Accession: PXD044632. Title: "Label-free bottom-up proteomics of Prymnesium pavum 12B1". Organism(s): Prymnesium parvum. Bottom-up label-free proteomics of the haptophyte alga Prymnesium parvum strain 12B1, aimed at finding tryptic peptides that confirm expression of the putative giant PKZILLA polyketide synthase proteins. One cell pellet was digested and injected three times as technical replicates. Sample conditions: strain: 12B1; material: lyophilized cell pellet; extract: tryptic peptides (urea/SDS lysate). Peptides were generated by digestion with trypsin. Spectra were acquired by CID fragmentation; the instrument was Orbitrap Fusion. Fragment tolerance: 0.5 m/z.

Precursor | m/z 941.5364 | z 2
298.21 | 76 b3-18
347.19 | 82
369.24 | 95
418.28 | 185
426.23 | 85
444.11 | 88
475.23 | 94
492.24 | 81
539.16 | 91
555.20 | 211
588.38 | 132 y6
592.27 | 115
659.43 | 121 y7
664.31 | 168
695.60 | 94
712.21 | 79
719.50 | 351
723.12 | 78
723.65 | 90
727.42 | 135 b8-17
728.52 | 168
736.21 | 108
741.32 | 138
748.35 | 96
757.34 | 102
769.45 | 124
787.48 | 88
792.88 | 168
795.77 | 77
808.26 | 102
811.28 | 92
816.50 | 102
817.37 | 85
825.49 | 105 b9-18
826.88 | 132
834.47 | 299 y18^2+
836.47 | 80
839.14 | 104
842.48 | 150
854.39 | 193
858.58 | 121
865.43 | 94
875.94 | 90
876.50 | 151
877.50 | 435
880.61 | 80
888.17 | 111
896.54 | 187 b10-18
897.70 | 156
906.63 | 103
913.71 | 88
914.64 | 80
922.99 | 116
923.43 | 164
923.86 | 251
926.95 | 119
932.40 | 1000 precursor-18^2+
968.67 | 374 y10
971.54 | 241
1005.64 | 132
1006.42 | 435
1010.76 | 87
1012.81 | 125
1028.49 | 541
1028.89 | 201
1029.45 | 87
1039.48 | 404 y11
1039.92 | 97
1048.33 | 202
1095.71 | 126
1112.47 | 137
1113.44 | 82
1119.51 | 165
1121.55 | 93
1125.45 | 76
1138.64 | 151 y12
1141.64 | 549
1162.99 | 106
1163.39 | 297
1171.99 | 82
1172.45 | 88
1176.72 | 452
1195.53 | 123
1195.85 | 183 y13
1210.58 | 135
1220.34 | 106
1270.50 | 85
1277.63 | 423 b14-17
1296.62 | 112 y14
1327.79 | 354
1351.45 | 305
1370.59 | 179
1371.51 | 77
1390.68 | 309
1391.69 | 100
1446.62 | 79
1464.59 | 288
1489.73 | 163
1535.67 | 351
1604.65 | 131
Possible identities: {"TLTVGNTGVAPLVATAGALR": "90%"}
Chemical formula: C82H144N24O26; Precursor mass error: -5.4 ppm; Share of listed intensity explained: 22%; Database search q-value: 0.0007; From protein: Uncharacterized protein (AB1Y20_020721, A0AB34JY77); Position in protein: 38-57; Protein's organism: Prymnesium parvum